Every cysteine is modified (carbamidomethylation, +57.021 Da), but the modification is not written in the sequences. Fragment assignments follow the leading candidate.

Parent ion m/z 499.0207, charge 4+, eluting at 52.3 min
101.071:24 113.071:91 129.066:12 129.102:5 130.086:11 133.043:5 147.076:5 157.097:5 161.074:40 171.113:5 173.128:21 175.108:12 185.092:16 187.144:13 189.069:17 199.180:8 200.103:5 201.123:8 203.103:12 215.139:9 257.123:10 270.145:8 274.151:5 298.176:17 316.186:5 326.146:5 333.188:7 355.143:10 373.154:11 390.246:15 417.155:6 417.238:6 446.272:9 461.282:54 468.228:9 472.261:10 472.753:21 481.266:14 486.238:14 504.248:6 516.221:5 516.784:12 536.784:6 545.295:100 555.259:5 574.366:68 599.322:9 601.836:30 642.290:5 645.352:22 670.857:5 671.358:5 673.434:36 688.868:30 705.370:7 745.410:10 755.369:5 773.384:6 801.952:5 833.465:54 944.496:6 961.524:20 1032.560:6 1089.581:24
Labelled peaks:
Q immonium	101.071
internal GA	129.066
y_1-H2O	129.102
y_1-NH3	130.086
C(cam) immonium	133.043
a_2	161.074
internal LG	171.113
internal LS-CO	173.128
internal TT-CO	175.108
internal TT-H2O	185.092
internal TL-CO	187.144
b_2	189.069
internal AQ	200.103
internal LS	201.123
internal TT	203.103
internal TL	215.139
internal GAQ	257.123
internal TTL-H2O	298.176
internal TTL	316.186
b_4-H2O	373.154
y_3	390.246
internal GAQC	417.155
y_7^2	417.238
y_4	461.282
y_8-H2O^2	472.261
y_8-NH3^2	472.753
y_8^2	481.266
b_5-H2O	486.238
b_5	504.248
y_9^2	516.784
y_10-NH3^2	536.784
y_10^2	545.295
y_5	574.366
b_6-H2O	599.322
y_11^2	601.836
y_12^2	645.352
y_6	673.434
y_13^2	688.868
y_14^2	745.410
b_8-H2O	773.384
y_15^2	801.952
y_7	833.465
y_8-NH3	944.496
y_8	961.524
y_9	1032.560
y_10	1089.581
Assignment: GMTTLLSSLGAQCVIASRK, almost certain, 99%
PTMs: only the fixed ones
Monoisotopic mass: 1992.0496 Da
Share of listed intensity explained: 81%
Bonds covered: 14 of 18
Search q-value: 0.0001
Observed mass: 1992.054 Da
Stretches of unproven order: G1-M2, S17-K19

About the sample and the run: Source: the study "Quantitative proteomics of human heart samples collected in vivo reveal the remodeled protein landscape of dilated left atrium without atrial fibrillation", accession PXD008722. The sample comes from Homo sapiens. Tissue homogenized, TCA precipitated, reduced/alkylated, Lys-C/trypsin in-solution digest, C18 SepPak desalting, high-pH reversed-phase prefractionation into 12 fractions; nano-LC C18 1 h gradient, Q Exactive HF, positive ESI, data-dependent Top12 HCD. Recorded for this sample: material: right atrium biopsy; clinical group: mitral valve regurgitation; fraction: 7. Protein cleavage by trypsin. The method of fragmentation was HCD.